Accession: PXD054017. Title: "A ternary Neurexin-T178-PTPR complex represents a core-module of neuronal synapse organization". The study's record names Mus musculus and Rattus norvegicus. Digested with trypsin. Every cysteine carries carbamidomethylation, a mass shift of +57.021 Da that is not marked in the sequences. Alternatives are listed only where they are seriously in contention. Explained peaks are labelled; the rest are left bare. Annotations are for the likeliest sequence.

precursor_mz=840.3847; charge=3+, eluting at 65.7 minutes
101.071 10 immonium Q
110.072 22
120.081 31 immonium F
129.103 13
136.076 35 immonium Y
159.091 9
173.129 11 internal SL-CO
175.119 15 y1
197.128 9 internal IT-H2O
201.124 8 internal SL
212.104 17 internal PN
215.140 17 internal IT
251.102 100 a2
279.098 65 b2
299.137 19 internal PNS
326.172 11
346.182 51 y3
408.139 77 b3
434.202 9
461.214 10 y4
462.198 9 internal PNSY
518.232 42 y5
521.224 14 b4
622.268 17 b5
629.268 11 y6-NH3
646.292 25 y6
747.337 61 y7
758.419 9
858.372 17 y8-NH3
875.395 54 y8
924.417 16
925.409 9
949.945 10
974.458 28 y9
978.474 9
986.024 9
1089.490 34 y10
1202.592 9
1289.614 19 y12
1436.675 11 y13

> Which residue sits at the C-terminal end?
Residue: arginine (R).

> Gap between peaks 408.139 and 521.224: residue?
It works out to 113.085, which fits leucine or isoleucine (L/I) (residue mass 113.084).

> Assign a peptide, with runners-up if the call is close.
DYEITPNSYFSLDVQTQGDGNR
Assignment confidence: 99%